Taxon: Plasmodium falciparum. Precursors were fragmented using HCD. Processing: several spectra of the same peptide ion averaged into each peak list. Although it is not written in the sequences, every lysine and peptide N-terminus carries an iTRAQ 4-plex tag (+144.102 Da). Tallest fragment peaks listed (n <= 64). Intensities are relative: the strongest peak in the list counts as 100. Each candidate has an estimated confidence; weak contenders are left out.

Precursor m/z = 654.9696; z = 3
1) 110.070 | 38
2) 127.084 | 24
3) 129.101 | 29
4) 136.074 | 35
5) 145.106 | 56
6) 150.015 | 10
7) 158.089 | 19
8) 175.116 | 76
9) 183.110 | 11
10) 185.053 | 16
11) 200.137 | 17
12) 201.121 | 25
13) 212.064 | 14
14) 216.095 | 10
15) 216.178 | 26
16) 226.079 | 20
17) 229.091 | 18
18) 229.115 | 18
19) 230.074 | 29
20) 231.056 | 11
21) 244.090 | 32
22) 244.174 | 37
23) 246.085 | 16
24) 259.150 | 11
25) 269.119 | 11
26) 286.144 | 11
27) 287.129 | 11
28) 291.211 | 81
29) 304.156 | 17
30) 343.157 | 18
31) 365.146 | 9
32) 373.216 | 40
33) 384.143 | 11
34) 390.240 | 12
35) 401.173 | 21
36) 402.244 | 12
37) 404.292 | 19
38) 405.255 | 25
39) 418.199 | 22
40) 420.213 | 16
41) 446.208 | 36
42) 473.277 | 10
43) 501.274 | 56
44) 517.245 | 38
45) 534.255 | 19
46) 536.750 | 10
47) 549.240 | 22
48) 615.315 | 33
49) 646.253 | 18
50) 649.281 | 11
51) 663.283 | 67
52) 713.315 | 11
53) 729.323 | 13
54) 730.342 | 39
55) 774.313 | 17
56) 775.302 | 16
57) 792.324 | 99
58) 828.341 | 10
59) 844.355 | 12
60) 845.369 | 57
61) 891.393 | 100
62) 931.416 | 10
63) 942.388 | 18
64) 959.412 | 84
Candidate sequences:
#1 VEQNDDNIVENMNER [firm, 99%]
Chemical formula: C75[13C]3H127N24[15N]O32S
Protein: Dual 3',5'-cyclic-AMP and -GMP phosphodiesterase beta (PDEbeta, Q8I6Z7)
Taxon: Plasmodium falciparum
Residues whose order the peaks leave open: none
Interpreted peaks:
y1: 175.12
y2: 304.16
y3: 418.20
y4: 549.24
y5: 663.28
y6: 792.32
y7: 891.39
b1: 244.17
b2: 373.22
b3: 501.27
b4: 615.32
b5: 730.34
b6: 845.37
b7: 959.41
y1-NH3: 158.09
y2-H2O: 286.14
y2-NH3: 287.13
y3-NH3: 401.17
y5-NH3: 646.25
y6-H2O: 774.31
y6-NH3: 775.30
b5-NH3: 713.32
b6-NH3: 828.34
b7-NH3: 942.39
a1: 216.18
a3: 473.28
a7: 931.42
parent-NH3(3+): 649.28
int VE-CO: 201.12
int EN-CO: 216.10
int EN-H2O: 226.08
int VE: 229.12
int ND: 230.07
int DD: 231.06
int EN: 244.09
int NM: 246.09
int DNI: 343.16
cleaved tag: 145.11